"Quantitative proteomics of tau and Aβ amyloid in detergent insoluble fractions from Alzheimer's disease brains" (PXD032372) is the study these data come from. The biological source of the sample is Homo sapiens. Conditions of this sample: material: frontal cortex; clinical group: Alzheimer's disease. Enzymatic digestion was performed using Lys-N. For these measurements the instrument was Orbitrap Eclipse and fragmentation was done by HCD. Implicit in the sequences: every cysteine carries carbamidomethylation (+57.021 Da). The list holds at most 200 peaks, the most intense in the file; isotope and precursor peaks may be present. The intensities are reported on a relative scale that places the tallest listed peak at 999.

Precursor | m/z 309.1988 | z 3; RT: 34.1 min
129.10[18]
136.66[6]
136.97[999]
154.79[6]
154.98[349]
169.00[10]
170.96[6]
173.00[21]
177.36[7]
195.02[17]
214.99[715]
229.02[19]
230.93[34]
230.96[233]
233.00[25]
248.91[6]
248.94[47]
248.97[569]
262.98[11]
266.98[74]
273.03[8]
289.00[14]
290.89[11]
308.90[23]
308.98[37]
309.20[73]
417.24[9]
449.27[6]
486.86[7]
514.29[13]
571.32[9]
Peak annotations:
y3	417.24
y4	514.29
y5	571.32
Match: KILGPRLE
Confidence: low, 60%
Neutral mass: 924.575 Da